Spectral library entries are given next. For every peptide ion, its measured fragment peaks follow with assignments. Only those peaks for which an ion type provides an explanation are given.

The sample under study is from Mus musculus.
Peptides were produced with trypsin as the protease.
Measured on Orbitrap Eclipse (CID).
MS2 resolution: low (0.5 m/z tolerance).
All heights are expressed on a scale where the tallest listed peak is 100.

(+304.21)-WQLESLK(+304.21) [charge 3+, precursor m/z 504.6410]
m/z = 948.52 intensity = 4 annotation = b5
m/z = 861.41 intensity = 7 annotation = b4
m/z = 732.51 intensity = 9 annotation = b3
m/z = 651.57 intensity = 16 annotation = y3
m/z = 619.40 intensity = 13 annotation = b2
m/z = 564.57 intensity = 12 annotation = y2
m/z = 531.48 intensity = 32 annotation = b6 2+
m/z = 522.57 intensity = 65 annotation = b6-H2O 2+
m/z = 474.85 intensity = 28 annotation = b5 2+
m/z = 465.92 intensity = 22 annotation = b5-H2O 2+
m/z = 451.44 intensity = 100 annotation = y1
m/z = 431.32 intensity = 20 annotation = b4 2+
m/z = 390.89 intensity = 4 annotation = y4 2+
m/z = 366.70 intensity = 10 annotation = b3 2+
Estimated confidence: near certain, 99%

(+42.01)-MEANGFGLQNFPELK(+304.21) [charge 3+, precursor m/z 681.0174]
m/z = 1252.46 intensity = 9 annotation = b11 13C
m/z = 1251.50 intensity = 53 annotation = b11
m/z = 1234.51 intensity = 9 annotation = b11-NH3
m/z = 1104.39 intensity = 14 annotation = b10
m/z = 869.91 intensity = 23 annotation = y13 2+
m/z = 862.39 intensity = 24 annotation = b8
m/z = 861.46 intensity = 13 annotation = y13-NH3 2+ or y13-H2O 2+
m/z = 834.51 intensity = 43 annotation = y12 2+
m/z = 795.90 intensity = 34 annotation = b14 2+
m/z = 791.46 intensity = 12 annotation = y4 13C
m/z = 790.48 intensity = 100 annotation = y4
m/z = 777.38 intensity = 40 annotation = y11 2+
m/z = 749.03 intensity = 26 annotation = y10 2+
m/z = 739.45 intensity = 21 annotation = b13 2+
m/z = 692.33 intensity = 12 annotation = b6
m/z = 647.01 intensity = 21 annotation = y8 2+
m/z = 626.34 intensity = 27 annotation = b11 2+
m/z = 590.39 intensity = 39 annotation = y7 2+
m/z = 564.36 intensity = 46 annotation = y2
m/z = 545.22 intensity = 30 annotation = b5
m/z = 526.22 intensity = 13 annotation = y6 2+
m/z = 488.32 intensity = 9 annotation = b4
m/z = 469.19 intensity = 17 annotation = y5 2+
m/z = 451.34 intensity = 98 annotation = y1
m/z = 395.71 intensity = 95 annotation = y4 2+
m/z = 374.26 intensity = 10 annotation = b3
m/z = 303.06 intensity = 13 annotation = b2
Estimated confidence: near certain, 99%

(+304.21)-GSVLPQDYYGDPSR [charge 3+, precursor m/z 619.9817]
m/z = 1197.41 intensity = 6 annotation = y10
m/z = 1001.59 intensity = 4 annotation = b7
m/z = 972.38 intensity = 7 annotation = y8
m/z = 857.37 intensity = 8 annotation = y7
m/z = 694.39 intensity = 17 annotation = y6
m/z = 692.96 intensity = 8 annotation = b10 2+
m/z = 664.40 intensity = 20 annotation = b9 2+
m/z = 661.58 intensity = 68 annotation = b4
m/z = 599.30 intensity = 100 annotation = y10 2+
m/z = 582.87 intensity = 28 annotation = b8 2+
m/z = 548.49 intensity = 12 annotation = b3
m/z = 531.36 intensity = 19 annotation = y5
m/z = 501.29 intensity = 14 annotation = b7 2+
m/z = 474.39 intensity = 4 annotation = y4
m/z = 359.33 intensity = 8 annotation = y3
m/z = 341.20 intensity = 5 annotation = y3-H2O
Estimated confidence: near certain, 99%

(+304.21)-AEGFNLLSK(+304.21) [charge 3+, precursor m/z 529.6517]
m/z = 937.56 intensity = 5 annotation = b6 13C
m/z = 936.50 intensity = 14 annotation = b6
m/z = 824.38 intensity = 3 annotation = b5 13C
m/z = 823.42 intensity = 11 annotation = b5
m/z = 651.68 intensity = 11 annotation = y3
m/z = 633.57 intensity = 6 annotation = y3-H2O
m/z = 569.02 intensity = 29 annotation = b8 2+
m/z = 538.50 intensity = 43 annotation = y2
m/z = 468.94 intensity = 100 annotation = b6 2+
m/z = 460.10 intensity = 3 annotation = b6-H2O 2+
m/z = 451.51 intensity = 24 annotation = y1
m/z = 412.44 intensity = 6 annotation = b5 2+
m/z = 373.81 intensity = 3 annotation = y4-H2O 2+
m/z = 326.31 intensity = 3 annotation = y3 2+
Estimated confidence: near certain, 99%

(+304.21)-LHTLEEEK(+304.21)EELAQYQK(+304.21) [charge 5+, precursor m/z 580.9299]
m/z = 774.98 intensity = 11 annotation = b14 3+
m/z = 743.40 intensity = 4 annotation = y3 13C
m/z = 742.42 intensity = 12 annotation = y3
m/z = 720.63 intensity = 100 annotation = b13 3+
m/z = 677.98 intensity = 48 annotation = b12 3+
m/z = 654.31 intensity = 54 annotation = b11 3+
m/z = 616.73 intensity = 46 annotation = b10 3+
m/z = 530.55 intensity = 10 annotation = b8 3+
m/z = 452.47 intensity = 8 annotation = y1 13C
m/z = 451.36 intensity = 40 annotation = y1
m/z = 371.77 intensity = 10 annotation = y3 2+
Estimated confidence: near certain, 99%